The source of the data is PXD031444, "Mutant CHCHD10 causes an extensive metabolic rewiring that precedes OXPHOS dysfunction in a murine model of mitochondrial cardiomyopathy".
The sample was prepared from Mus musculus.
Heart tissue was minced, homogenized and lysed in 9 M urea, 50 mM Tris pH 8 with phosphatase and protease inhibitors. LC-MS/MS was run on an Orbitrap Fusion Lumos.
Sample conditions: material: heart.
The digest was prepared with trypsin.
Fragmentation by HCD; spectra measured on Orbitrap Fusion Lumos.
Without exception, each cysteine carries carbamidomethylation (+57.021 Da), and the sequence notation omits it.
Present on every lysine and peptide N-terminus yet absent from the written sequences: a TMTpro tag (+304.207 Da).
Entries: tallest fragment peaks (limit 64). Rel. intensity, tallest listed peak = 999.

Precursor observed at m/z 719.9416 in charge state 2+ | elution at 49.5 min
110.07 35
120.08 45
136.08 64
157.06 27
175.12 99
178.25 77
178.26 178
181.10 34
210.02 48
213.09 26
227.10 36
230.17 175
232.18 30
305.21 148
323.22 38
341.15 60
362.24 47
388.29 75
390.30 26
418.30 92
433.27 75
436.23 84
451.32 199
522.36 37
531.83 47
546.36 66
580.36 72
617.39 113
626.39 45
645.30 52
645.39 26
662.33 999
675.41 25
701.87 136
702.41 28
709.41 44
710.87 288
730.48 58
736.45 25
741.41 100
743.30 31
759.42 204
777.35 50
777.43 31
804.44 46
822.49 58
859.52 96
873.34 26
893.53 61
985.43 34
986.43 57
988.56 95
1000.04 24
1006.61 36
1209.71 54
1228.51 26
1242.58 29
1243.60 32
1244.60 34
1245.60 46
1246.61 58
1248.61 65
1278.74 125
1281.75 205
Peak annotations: 451.32 y1, 580.36 y2, 709.41 y3, 822.49 y4, 893.53 y5, 1006.61 y6, 362.24 b1, 433.27 b2, 546.36 b3, 617.39 b4, 730.48 b5, 859.52 b6, 988.56 b7, 305.21 whole tag
Possible identities:
- GALALEEK 0.99
Monoisotopic mass: 1437.8688 Da
Precursor mass error: -0.1 ppm
Cleavages seen: 7 of 7
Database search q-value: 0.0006
Taxon: Mus musculus